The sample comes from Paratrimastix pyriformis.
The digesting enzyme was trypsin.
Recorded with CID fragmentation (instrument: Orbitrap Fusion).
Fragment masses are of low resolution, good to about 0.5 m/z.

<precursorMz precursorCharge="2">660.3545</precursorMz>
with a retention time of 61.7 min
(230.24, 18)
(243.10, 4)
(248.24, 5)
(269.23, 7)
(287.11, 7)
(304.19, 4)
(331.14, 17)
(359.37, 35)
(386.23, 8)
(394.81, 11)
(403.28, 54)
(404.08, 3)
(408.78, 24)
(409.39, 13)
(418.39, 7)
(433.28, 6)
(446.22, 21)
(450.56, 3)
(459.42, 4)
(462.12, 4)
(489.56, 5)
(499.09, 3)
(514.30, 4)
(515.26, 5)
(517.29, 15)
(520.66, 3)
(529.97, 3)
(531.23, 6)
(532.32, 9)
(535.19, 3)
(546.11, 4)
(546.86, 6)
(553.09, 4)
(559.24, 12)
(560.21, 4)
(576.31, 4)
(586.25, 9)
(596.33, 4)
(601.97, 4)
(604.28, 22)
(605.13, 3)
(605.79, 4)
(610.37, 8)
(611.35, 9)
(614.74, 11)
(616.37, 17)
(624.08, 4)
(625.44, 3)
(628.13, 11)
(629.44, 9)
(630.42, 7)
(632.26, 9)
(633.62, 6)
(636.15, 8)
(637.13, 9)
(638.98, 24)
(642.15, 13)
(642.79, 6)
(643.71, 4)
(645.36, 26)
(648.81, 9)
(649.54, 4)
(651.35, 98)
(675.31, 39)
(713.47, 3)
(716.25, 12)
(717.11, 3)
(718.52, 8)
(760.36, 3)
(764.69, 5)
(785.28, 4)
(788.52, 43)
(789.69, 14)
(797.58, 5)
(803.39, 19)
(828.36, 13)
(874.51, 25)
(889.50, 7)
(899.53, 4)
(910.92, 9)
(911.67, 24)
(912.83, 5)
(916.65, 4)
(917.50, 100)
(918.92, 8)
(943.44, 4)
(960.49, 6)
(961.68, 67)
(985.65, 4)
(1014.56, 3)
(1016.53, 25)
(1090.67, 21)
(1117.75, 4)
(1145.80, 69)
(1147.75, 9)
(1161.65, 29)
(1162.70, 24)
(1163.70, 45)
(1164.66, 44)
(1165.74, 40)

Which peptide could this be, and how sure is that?
- (tmt)-ESASALEVER, probability 0.99

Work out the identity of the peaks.
287.11: y_2-NH3, 304.19: y_2, 331.14: a_1, 359.37: b_1, 386.23: y_3-NH3, 403.28: y_3, 404.08: y_3 13C, 418.39: a_2, 446.22: b_2, 514.30: y_4-H2O, 515.26: y_4-NH3, 517.29: b_3, 532.32: y_4, 576.31: a_4, 586.25: b_4-H2O, 604.28: b_4, 605.13: b_4 13C, 645.36: y_5, 651.35: prec-H2O²⁺, 675.31: b_5, 716.25: y_6, 717.11: y_6 13C, 788.52: b_6, 789.69: b_6 13C, 803.39: y_7, 874.51: y_8, 899.53: b_7-H2O, 917.50: b_7, 943.44: y_9-H2O, 961.68: y_9, 1016.53: b_8, 1145.80: b_9

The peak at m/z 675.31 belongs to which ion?
The peak at m/z 675.31 belongs to b_5, i.e. the first 5 residues (ESASA), charge 1+.

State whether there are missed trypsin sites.
Missed cleavages: none.

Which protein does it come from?
Uncharacterized protein (PAPYR_5656, A0ABQ8UJS7), residues 531 to 540.

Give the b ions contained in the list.
b1, b2, b3, b4, b5, b6, b7, b8 and b9.